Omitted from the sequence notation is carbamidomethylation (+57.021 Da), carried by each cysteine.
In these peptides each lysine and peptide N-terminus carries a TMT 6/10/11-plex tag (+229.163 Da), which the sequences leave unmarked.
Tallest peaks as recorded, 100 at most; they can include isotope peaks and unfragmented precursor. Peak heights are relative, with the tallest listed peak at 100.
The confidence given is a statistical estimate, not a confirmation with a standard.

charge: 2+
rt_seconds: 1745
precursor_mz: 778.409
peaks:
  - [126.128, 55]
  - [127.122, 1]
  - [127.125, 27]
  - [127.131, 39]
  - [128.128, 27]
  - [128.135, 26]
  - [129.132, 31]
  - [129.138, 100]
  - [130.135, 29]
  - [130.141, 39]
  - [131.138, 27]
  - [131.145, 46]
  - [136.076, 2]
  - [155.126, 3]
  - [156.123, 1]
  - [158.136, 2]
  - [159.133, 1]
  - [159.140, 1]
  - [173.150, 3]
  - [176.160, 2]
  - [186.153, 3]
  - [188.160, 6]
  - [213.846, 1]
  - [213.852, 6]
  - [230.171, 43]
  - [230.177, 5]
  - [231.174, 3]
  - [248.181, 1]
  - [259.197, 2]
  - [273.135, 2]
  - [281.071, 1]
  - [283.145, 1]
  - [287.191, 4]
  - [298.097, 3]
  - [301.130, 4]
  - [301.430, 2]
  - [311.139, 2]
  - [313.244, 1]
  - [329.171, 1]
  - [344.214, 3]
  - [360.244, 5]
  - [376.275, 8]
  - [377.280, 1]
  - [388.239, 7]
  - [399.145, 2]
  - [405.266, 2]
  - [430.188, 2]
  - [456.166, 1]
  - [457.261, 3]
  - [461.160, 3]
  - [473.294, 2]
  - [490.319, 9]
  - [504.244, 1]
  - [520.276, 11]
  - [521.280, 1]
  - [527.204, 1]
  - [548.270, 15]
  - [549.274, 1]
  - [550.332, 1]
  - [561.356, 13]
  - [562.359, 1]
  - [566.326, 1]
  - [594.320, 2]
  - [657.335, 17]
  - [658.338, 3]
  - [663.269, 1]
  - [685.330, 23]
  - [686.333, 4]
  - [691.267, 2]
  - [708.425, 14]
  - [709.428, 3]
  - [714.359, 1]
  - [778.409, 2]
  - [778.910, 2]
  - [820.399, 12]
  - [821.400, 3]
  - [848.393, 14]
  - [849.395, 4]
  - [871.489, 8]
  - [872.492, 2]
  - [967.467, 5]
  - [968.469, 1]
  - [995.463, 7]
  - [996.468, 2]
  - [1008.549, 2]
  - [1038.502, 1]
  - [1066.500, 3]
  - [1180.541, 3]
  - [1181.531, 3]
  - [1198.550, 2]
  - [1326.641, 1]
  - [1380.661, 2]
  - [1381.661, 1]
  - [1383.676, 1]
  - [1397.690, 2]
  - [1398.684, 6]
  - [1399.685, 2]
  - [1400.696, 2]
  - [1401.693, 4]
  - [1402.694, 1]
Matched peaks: reporter at 126.13 | reporter at 127.12 | reporter at 127.13 | reporter at 127.13 | reporter at 128.13 | reporter at 128.14 | reporter at 129.13 | reporter at 129.14 | reporter at 130.14 | reporter at 130.14 | reporter at 131.14 | reporter at 131.15 | imm Y at 136.08 | whole tag at 230.17 | whole tag M+1 at 231.17 | a1 at 259.20 | internal HY-CO at 273.14 | internal YF-CO at 283.15 | b1 at 287.19 | internal CH at 298.10 | internal HY at 301.13 | internal YF at 311.14 | a2 at 360.24 | y1 at 376.28 | y1 M+1 at 377.28 | b2 at 388.24 | internal TCH at 399.15 | internal CHY at 461.16 | y2-NH3 at 473.29 | y2 at 490.32 | a3 at 520.28 | a3 M+1 at 521.28 | b3 at 548.27 | b3 M+1 at 549.27 | y3 at 561.36 | y3 M+1 at 562.36 | a4 at 657.34 | a4 M+1 at 658.34 | b4 at 685.33 | b4 M+1 at 686.33 | y4 at 708.43 | y4 M+1 at 709.43 | prec++ at 778.41 | prec++ M+1 at 778.91 | a5 at 820.40 | a5 M+1 at 821.40 | b5 at 848.39 | b5 M+1 at 849.40 | y5 at 871.49 | y5 M+1 at 872.49 | a6 at 967.47 | a6 M+1 at 968.47 | b6 at 995.46 | b6 M+1 at 996.47 | y6 at 1008.55 | a7 at 1038.50 | b7 at 1066.50 | b8 at 1180.54
Suggested sequence: GTCHYFANK, probability 99%
Formula: C64[13C]8H108N16[15N]2O18S | Theoretical neutral mass: 1554.8019 Da | Explained intensity: 89% | Cleavages seen: 8 of 8

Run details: The analysed material came from Mus musculus. Sample details: run type: fraction series; material: hippocampus; time: 12 months of age; extract: RIPA-insoluble fraction (8 M urea, 2% SDS); tmt mix: wild type and N40K transgenic; fraction: 15. Proteins were cut into peptides with trypsin. Note that the data were acquired on Q Exactive HF with HCD fragmentation.